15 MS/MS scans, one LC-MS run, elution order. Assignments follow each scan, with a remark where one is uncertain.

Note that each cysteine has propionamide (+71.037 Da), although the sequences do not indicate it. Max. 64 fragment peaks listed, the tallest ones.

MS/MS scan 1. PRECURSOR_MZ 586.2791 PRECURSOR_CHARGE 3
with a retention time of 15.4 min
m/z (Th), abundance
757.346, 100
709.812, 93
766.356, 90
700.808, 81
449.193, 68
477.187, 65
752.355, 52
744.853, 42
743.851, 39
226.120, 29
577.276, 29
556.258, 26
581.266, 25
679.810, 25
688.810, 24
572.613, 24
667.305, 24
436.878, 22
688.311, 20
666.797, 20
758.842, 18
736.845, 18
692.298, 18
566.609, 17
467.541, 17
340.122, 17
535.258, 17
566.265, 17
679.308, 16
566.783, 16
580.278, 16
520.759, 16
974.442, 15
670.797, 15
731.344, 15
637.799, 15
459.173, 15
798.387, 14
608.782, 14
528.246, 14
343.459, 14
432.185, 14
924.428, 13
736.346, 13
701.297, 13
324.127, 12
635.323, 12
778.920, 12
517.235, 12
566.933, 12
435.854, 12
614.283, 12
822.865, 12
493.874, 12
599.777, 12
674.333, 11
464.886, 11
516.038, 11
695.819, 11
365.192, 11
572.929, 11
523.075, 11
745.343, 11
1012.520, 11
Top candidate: HSPTGPPGFPRDGDYR selected as M+1 (confidence 35%)
Marked peaks:
577.276	b6
580.278	precursor-NH3+++
581.266	y10-H2O++
667.305	y12++
674.333	b7
700.808	b14-H2O++
731.344	b8
766.356	y14++

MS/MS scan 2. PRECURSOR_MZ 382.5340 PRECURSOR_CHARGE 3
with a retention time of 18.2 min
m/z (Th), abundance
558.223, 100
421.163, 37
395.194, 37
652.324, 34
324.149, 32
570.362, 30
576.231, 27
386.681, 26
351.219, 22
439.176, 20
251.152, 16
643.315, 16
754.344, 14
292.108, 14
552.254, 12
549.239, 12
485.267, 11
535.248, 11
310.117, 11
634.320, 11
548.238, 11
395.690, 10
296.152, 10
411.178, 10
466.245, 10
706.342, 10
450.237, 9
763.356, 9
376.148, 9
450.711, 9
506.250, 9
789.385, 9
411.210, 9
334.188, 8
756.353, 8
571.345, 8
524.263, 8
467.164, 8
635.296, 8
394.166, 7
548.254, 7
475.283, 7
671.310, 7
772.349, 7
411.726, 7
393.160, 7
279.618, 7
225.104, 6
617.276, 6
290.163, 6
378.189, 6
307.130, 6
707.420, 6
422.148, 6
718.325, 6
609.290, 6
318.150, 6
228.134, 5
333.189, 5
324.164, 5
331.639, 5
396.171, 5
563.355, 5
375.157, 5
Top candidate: no reliable match

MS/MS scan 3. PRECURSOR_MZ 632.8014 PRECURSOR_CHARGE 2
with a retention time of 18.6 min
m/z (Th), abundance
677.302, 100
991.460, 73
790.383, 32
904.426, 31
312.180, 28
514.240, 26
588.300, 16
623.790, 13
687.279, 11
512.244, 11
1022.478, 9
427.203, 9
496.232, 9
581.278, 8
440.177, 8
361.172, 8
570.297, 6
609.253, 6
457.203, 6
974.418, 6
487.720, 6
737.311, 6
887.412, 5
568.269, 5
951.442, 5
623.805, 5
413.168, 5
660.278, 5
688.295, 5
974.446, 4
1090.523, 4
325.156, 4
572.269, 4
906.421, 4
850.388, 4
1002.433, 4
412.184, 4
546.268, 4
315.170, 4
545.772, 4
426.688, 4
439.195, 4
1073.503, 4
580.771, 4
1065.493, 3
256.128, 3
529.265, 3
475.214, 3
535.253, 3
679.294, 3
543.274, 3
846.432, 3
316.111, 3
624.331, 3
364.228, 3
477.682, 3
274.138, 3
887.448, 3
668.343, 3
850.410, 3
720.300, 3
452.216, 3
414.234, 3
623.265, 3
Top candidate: SSVSNIYSDHR (confidence 99%)
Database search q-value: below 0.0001; Organism: Homo sapiens
Marked peaks:
256.128	b3-H2O
274.138	b3
312.180	y2
361.172	b4
414.234	internal VSNI
427.203	y3
457.203	b5-H2O
475.214	b5
487.720	y8-NH3++
496.232	y8++
514.240	y4
545.772	y9++
570.297	b6-H2O
580.771	y10-NH3++
588.300	b6
623.790	precursor-H2O++
660.278	y5-NH3
677.302	y5
790.383	y6
887.412	y7-NH3
904.426	y7
974.446	y8-NH3
991.460	y8
1073.503	y9-NH3
1090.523	y9

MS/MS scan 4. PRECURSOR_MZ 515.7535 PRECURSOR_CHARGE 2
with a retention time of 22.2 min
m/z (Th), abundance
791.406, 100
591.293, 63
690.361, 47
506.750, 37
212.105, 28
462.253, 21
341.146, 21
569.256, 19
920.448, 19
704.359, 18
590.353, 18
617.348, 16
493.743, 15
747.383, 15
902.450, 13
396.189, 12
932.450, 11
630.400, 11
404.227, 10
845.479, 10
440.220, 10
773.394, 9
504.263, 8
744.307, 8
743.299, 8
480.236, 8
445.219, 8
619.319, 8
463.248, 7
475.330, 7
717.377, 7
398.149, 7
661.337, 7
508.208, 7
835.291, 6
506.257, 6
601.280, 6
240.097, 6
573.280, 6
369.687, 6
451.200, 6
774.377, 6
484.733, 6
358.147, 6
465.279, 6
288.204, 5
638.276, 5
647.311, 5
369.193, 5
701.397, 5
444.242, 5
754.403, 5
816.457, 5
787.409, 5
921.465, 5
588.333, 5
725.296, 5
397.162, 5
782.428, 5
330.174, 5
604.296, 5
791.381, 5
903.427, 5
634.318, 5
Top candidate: QE[Dehydrated]TVECLR (confidence 75%)
Marked peaks:
212.105	a2
240.097	b2
288.204	y2
341.146	b3
440.220	b4
444.242	y3-H2O
445.219	y3-NH3
462.253	y3
506.750	precursor-H2O++
569.256	b5
573.280	y4-H2O
591.293	y4
690.361	y5
725.296	b6-H2O
743.299	b6
773.394	y6-H2O
774.377	y6-NH3
791.406	y6
902.450	y7

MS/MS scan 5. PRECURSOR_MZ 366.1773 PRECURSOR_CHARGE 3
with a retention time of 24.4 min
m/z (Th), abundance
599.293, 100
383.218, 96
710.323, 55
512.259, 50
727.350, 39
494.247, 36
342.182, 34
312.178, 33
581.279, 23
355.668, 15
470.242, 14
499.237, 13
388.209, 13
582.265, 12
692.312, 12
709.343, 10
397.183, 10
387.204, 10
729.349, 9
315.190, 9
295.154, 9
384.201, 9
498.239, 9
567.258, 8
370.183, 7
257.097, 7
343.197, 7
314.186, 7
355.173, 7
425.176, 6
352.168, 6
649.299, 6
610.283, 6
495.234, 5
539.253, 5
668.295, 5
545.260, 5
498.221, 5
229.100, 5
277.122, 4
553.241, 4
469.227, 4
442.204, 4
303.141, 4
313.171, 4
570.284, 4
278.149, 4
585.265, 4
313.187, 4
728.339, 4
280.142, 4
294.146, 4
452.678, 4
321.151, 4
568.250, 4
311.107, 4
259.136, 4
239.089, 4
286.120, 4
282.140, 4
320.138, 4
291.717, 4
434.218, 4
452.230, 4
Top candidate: WSLQ[Ammonia-loss]SEAHR (confidence 70%)
Marked peaks:
295.154	y2-NH3
312.178	y2
355.668	y6++
383.218	y3
387.204	b3
425.176	internal SEAH
470.242	a4
494.247	y4-H2O
495.234	y4-NH3
498.239	b4
512.259	y4
567.258	b5-H2O
568.250	b5-NH3
581.279	y5-H2O
582.265	y5-NH3
585.265	b5
599.293	y5
692.312	y6-H2O
710.323	y6

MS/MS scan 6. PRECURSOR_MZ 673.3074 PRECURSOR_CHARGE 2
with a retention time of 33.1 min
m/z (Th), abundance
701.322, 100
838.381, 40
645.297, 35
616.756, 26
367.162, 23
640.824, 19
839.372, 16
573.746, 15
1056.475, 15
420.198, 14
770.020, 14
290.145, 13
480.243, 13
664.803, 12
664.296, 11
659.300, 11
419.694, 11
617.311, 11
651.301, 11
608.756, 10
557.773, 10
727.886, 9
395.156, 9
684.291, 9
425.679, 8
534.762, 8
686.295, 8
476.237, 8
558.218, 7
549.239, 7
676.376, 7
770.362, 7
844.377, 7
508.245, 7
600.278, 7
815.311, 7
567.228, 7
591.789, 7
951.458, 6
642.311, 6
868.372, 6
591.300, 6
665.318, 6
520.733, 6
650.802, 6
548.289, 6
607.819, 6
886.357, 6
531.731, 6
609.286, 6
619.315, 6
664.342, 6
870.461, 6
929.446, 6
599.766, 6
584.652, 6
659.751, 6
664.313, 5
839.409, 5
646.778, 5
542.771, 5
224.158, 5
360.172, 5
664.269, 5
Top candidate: SSGYIHPAQDDR (confidence 70%)
Marked peaks:
290.145	y2
367.162	a4
395.156	b4
419.694	y7++
476.237	y8++
480.243	a5
508.245	b5
557.773	y9++
645.297	b6
664.803	precursor-NH3++
684.291	y6-NH3
701.322	y6
838.381	y7
951.458	y8
1056.475	b10

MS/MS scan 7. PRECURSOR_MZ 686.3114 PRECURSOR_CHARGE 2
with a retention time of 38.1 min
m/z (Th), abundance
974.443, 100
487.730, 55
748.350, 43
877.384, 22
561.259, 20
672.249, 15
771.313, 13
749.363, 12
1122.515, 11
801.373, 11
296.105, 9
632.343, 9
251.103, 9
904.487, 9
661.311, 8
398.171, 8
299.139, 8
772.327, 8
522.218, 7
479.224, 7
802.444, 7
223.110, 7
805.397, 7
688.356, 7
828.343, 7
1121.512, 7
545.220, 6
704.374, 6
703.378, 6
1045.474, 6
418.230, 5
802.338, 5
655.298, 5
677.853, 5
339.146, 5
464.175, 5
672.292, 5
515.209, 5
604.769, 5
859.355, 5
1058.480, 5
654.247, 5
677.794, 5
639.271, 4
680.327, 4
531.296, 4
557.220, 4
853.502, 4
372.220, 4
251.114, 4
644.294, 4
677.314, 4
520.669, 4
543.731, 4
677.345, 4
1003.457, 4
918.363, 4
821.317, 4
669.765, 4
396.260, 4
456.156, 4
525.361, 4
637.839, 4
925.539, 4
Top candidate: SYFPESQN[Deamidated]DVGK (confidence 90%) or SYFPESQ[Deamidated]NDVGK (confidence 10%)
Organism: Homo sapiens
Marked peaks for the first candidate:
223.110	a2
251.103	b2
398.171	b3
418.230	y4
487.730	y9++
557.220	internal PESQN[Deamidated]
561.259	y10++
644.294	y6-NH3
661.311	y6
672.249	internal PESQN[Deamidated]D
677.794	precursor-NH3++
748.350	y7
877.384	y8
974.443	y9
1121.512	y10

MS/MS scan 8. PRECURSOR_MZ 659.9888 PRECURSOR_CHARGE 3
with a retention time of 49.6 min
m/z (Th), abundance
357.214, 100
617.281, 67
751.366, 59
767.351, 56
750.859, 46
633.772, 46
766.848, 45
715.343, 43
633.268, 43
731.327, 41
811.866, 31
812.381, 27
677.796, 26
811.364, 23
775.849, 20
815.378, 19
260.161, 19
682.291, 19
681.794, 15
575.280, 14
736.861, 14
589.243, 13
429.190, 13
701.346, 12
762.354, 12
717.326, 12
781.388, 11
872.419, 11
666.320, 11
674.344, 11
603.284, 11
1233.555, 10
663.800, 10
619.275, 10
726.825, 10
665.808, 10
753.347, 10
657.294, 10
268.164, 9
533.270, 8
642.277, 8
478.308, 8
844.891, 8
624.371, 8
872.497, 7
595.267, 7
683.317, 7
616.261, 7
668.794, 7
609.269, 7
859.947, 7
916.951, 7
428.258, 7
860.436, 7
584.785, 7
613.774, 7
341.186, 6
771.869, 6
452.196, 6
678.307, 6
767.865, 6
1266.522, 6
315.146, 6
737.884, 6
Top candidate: WQNVHFH[Oxidation]CSGAPVAPLQ (confidence 65%) or WQNVH[Oxidation]FHCSGAPVAPLQ (confidence 5%)
Marked peaks for the first candidate:
260.161	y2
268.164	internal APV
315.146	b2
357.214	y3
428.258	y4
429.190	b3
575.280	y11-NH3++
624.371	y6
633.268	b10-H2O++
633.772	b10-H2O++ 13C
642.277	b10++
668.794	b11-H2O++
677.796	b11++
717.326	b12-H2O++
766.848	b13-H2O++
767.351	b13-NH3++
775.849	b13++
811.364	b14++
811.866	b14++ 13C
812.381	b6
1266.522	b10-NH3

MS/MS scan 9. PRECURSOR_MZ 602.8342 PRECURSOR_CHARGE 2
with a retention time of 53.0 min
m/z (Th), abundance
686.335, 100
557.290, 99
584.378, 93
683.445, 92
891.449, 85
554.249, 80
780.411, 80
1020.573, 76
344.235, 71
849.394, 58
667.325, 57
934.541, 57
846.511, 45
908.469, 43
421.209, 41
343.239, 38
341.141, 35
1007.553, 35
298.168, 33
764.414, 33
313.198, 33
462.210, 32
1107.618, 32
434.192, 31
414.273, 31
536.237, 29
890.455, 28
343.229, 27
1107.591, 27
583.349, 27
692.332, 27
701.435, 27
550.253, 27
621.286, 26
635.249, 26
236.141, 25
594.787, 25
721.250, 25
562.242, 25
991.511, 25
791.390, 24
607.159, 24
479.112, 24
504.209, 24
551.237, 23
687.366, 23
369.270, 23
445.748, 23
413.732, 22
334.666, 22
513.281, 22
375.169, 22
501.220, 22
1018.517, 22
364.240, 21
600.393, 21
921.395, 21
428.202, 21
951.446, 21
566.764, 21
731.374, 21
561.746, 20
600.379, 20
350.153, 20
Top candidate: PSSSYVAVAPVK (confidence 99%)
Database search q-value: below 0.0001
Marked peaks:
341.141	b4-H2O
343.239	y3
414.273	y4
421.209	internal SYVA
504.209	b5-H2O
584.378	y6
621.286	b6
683.445	y7
692.332	b7
791.390	b8
846.511	y8
1020.573	y10
1107.618	y11

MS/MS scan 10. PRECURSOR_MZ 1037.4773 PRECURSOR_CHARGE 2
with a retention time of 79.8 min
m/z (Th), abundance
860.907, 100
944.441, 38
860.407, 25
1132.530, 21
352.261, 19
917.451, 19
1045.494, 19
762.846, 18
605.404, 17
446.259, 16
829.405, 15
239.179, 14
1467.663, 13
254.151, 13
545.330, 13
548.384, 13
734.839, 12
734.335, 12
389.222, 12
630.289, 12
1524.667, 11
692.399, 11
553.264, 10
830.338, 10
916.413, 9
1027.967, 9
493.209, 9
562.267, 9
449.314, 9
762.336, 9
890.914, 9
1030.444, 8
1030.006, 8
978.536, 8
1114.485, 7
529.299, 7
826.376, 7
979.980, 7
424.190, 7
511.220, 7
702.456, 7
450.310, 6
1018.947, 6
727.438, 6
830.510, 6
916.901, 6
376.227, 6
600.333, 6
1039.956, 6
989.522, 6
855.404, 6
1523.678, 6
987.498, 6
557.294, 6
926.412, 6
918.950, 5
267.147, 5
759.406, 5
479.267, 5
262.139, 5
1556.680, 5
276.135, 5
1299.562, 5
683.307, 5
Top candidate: QLFQCDEDCGVFVALDK selected as M+2 (confidence 50%) or QLFQ[Deamidated]CDEDCGVFVALDK selected as M+1 (confidence 20%) or Q[Deamidated]LFQCDEDCGVFVALDK selected as M+1 (confidence 5%)
Marked peaks for the first candidate:
262.139	y2
389.222	b3
446.259	y4
545.330	y5
692.399	y6
1027.967	precursor-NH3++

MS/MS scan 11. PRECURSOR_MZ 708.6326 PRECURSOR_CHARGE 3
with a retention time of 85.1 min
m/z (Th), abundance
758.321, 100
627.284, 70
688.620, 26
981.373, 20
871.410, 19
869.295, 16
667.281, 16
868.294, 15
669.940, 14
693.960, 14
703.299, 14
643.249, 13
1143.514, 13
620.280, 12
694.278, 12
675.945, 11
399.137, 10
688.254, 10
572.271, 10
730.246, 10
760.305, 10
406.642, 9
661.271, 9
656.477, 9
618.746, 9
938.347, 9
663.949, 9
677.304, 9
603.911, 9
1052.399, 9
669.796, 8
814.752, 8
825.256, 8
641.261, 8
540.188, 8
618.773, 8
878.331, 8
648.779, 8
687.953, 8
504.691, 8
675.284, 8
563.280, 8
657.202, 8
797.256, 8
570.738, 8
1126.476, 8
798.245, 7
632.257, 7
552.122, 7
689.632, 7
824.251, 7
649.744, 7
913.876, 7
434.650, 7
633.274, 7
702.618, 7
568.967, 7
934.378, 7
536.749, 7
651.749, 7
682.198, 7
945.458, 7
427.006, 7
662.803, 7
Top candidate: VPSTETEALASNLMGM[Oxidation]FEK, carrying an iron(III) ion in place of three protons (+52.911 Da) at an undetermined site (confidence 40%)
Marked peaks:
536.749	y9++
572.271	y10++
620.280	y11-NH3++
627.284	y5
702.618	precursor-H2O+++
758.321	y6
797.256	b7
868.294	b8
869.295	b8 13C
871.410	y7
981.373	b9
1052.399	b10
1126.476	y10-NH3
1143.514	y10

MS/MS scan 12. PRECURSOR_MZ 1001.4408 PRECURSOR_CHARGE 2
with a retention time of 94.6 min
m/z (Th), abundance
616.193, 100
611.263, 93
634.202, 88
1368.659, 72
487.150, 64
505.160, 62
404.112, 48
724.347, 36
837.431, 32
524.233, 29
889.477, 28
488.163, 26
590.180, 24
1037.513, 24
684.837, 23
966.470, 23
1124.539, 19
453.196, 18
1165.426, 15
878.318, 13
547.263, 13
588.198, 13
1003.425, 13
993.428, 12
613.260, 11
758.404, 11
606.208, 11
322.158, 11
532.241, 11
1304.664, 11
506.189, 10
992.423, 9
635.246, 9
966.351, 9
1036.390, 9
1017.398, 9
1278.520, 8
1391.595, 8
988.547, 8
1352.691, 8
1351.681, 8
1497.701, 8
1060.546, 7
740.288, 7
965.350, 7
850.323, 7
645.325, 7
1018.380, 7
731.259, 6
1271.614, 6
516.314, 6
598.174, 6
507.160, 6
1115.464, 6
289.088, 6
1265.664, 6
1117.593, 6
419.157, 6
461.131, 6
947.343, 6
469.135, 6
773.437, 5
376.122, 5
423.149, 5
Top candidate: [Formyl]-MEDTEPFSAELLSAMM[Oxidation]R (confidence 70%) or [Formyl]-MEDTEPFSAELLSAM[Oxidation]MR (confidence 20%)
Organism: Homo sapiens
Marked peaks for the first candidate:
289.088	b2
322.158	y2
376.122	a3
404.112	b3
453.196	y3
487.150	b4-H2O
505.160	b4
524.233	y4
532.241	internal PFSAE
547.263	y5-CH4SO
606.208	a5
611.263	y5
616.193	b5-H2O
634.202	b5
645.325	internal PFSAEL
684.837	y12++
724.347	y6
731.259	b6
773.437	y7-CH4SO
837.431	y7
850.323	a7
878.318	b7
947.343	b8-H2O
965.350	b8
966.470	y8
992.423	precursor-H2O++
1018.380	b9-H2O
1036.390	b9
1037.513	y9
1060.546	y10-CH4SO
1124.539	y10
1165.426	b10
1271.614	y11
1278.520	b11
1304.664	y12-CH4SO
1368.659	y12
1391.595	b12
1497.701	y13

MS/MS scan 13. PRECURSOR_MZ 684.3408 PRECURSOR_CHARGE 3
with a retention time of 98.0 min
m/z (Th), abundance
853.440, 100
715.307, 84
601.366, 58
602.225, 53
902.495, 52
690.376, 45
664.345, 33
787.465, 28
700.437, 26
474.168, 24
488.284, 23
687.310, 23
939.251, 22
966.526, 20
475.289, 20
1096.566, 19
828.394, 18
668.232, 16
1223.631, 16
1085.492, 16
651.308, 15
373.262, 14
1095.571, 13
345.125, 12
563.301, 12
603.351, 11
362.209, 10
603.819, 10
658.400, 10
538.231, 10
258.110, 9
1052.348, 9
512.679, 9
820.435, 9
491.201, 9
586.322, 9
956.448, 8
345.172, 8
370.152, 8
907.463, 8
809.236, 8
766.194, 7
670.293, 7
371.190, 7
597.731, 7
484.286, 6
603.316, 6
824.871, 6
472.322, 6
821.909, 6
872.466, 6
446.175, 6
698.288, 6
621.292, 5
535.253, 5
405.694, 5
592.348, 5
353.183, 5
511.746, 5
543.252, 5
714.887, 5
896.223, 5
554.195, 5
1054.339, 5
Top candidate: [Formyl]-NMAEQIIQEIYSQIQSK (confidence 85%)
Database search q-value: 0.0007; Organism: Homo sapiens
Marked peaks:
258.110	internal EQ
345.125	b3
345.172	y3-NH3
353.183	internal EQI-H2O
362.209	y3
371.190	internal EQI
474.168	b4
475.289	y4
586.322	y5-NH3
602.225	b5
603.316	y10-H2O++
603.351	y5
687.310	a6
690.376	y6
698.288	b6-NH3
715.307	b6
828.394	b7
853.440	y7
956.448	b8
966.526	y8
1085.492	b9
1095.571	y9
1223.631	y10

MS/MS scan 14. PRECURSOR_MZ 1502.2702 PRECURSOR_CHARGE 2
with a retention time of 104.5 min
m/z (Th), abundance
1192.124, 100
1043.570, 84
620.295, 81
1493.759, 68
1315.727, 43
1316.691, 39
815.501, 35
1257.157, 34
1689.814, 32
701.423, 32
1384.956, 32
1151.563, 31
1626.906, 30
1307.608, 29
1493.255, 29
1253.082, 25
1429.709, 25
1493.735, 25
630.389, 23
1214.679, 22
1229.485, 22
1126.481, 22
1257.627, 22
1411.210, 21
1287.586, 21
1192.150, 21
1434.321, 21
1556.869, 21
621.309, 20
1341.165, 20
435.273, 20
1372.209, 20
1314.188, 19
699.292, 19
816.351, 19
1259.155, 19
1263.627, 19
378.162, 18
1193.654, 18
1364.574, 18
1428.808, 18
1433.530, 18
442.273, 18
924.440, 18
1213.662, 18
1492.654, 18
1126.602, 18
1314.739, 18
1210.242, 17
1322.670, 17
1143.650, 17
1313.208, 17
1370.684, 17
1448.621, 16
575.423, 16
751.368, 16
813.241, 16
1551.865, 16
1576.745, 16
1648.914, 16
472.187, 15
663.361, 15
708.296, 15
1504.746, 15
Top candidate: unidentified

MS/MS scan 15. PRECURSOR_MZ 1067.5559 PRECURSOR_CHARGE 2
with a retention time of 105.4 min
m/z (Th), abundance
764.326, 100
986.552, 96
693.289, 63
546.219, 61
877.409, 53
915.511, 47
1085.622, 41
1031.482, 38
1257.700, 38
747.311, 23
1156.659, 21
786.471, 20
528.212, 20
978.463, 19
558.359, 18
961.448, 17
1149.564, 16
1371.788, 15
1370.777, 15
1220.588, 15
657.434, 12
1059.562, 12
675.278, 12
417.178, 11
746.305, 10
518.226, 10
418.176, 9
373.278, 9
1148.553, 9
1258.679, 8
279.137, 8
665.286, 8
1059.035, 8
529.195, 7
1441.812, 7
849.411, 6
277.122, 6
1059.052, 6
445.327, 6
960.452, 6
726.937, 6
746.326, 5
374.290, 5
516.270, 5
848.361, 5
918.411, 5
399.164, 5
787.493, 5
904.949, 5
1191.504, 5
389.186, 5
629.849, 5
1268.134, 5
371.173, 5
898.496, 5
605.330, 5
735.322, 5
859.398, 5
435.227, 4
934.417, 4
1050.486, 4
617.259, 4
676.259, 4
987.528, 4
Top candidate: [Delta:H(2)C(2)]-DQFEFALTAVAEEVNAILK (confidence 35%)
Marked peaks:
373.278	y3
389.186	a3
399.164	b3-H2O
417.178	b3
518.226	a4
528.212	b4-H2O
529.195	b4-NH3
546.219	b4
558.359	y5
657.434	y6
675.278	b5-H2O
676.259	b5-NH3
693.289	b5
746.305	b6-H2O
747.311	b6-NH3
764.326	b6
786.471	y7
849.411	a7
859.398	b7-H2O
877.409	b7
898.496	y8-NH3
915.511	y8
960.452	b8-H2O
961.448	b8-NH3
978.463	b8
986.552	y9
1031.482	b9-H2O
1059.035	precursor-NH3++
1085.622	y10
1148.553	b10
1156.659	y11
1257.700	y12
1370.777	y13
1371.788	y13 13C
1441.812	y14

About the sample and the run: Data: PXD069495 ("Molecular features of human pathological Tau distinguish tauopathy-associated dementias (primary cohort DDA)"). The biological source of the sample is Homo sapiens. Recorded for this sample: material: cerebral cortex; clinical group: chronic traumatic encephalopathy; extract: sarkosyl-insoluble fraction. The peptides result from digestion with trypsin. MS used: timsTOF Pro.